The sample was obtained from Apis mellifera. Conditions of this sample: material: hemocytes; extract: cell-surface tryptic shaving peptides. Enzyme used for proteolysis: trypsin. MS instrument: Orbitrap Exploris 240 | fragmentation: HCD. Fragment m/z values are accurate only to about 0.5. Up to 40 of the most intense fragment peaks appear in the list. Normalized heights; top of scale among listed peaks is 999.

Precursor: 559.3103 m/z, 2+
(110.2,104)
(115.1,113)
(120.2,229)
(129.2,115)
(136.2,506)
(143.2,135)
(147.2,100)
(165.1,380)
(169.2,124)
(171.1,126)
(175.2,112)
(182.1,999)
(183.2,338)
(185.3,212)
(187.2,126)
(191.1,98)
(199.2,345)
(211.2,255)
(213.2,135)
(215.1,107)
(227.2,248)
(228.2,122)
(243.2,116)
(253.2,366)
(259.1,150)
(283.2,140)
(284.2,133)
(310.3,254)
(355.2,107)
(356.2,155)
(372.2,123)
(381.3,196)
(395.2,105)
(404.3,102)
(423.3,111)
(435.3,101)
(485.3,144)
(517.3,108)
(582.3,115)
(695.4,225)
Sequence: LLEEPIVAAY
Reliability: firm, 99%
Mods: none
Formula: C53H84N10O16
Precursor mass error: -0.6 ppm
Share of listed intensity explained: 41%
Bond coverage: 7 of 9
Precursor neutral mass: 1116.606 Da
Interpreted peaks:
y1	182.1
immonium Y	136.2
y2	253.2
a2	199.2
b2	227.2
b6	695.4
b3	356.2
b4	485.3
b5	582.3
y4	423.3